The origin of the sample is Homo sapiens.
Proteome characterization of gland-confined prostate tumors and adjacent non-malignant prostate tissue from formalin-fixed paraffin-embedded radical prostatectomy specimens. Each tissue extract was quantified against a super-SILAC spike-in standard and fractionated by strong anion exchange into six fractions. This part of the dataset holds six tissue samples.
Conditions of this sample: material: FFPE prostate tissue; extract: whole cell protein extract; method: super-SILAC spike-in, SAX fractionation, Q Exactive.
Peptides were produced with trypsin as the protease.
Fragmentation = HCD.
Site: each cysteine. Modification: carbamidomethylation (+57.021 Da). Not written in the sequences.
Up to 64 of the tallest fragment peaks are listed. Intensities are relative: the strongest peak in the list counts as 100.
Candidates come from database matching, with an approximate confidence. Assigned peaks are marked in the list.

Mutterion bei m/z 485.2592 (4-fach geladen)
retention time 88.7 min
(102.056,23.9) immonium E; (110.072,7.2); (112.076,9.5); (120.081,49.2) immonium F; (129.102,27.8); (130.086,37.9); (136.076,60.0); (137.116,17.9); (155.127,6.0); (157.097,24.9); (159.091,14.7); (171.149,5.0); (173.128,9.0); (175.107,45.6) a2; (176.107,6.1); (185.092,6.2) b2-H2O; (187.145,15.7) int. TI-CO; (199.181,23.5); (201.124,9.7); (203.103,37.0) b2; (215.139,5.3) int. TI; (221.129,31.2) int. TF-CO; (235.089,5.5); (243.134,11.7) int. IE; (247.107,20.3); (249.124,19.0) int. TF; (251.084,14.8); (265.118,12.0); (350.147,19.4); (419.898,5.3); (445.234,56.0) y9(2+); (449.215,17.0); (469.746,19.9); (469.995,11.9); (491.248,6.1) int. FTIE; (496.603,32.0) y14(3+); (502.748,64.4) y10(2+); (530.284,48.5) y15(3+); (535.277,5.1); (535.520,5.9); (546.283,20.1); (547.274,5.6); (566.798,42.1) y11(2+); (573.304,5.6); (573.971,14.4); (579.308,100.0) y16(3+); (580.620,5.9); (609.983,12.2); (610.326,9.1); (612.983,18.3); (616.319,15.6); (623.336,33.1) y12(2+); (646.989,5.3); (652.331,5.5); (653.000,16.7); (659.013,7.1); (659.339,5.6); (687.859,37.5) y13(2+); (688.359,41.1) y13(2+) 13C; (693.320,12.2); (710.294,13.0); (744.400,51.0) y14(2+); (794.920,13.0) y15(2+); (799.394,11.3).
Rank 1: TTFTIEIKDGRGQASTGR - almost certain, 99%
Taxon: Homo sapiens | Measured neutral mass: 1937.008 Da | Order not fixed by the main ion series: G10-R18